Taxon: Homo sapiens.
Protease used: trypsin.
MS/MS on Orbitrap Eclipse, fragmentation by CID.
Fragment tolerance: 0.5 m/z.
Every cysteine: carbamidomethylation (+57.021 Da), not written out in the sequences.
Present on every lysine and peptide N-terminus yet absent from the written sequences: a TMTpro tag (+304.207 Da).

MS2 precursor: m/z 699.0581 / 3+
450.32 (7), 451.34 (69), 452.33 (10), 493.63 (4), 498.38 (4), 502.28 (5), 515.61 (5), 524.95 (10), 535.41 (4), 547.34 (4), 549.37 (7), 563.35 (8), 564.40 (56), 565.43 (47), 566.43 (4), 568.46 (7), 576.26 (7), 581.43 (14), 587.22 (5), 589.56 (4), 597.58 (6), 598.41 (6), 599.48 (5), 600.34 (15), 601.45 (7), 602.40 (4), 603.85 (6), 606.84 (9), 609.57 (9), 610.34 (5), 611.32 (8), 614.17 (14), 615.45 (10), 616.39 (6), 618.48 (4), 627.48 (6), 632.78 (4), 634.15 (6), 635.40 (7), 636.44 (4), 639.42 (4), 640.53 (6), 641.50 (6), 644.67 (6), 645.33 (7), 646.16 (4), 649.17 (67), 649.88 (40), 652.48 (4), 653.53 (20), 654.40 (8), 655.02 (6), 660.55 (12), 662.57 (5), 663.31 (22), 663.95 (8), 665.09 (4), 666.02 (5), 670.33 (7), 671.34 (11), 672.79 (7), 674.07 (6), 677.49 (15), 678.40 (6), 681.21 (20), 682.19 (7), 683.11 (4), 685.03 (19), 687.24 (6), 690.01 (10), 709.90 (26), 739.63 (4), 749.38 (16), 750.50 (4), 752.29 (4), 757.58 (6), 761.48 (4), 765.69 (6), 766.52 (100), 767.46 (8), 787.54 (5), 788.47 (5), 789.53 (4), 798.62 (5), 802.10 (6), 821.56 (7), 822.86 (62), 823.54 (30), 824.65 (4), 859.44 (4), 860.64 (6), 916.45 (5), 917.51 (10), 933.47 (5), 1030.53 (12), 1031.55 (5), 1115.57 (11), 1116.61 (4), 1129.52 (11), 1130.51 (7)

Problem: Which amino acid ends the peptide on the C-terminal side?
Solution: K (lysine).

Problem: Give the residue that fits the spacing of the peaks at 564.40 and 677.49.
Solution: gap=113.09; residue=leucine or isoleucine (L/I); residue mass=113.08

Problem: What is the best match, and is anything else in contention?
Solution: EEWPALGDSEILK (0.99)

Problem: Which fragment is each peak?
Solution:
- y1, 451.34
- y2, 564.40
- y3, 677.49
- b2, 563.35
- b3, 749.38
- b5, 917.51
- b6, 1030.53
- b10^2+, 709.90
- b11^2+, 766.52
- b12^2+, 822.86
- y3-NH3, 660.55
- y1 13C, 452.33
- y3 13C, 678.40
- b3 13C, 750.50
- b6 13C, 1031.55

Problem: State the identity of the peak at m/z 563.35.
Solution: The signal at m/z 563.35 corresponds to b2, namely the first 2 residues (EE), charge 1+.